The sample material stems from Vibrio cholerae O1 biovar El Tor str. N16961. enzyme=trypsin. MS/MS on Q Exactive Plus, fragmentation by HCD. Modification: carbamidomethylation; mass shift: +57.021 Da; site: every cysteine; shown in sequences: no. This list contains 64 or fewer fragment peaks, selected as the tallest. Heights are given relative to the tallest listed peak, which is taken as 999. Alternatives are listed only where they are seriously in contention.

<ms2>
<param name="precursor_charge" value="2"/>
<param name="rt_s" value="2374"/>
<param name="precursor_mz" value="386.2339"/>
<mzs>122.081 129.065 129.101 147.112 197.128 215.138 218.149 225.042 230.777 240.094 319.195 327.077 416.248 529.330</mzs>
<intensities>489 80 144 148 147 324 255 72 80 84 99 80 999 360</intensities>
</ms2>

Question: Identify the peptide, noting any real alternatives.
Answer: EILPTAK
Confidence in the match: confident

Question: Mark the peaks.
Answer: y1 = 147.11, y2 = 218.15, y3 = 319.20, y4 = 416.25, y5 = 529.33, y1-H2O = 129.10, a2 = 215.14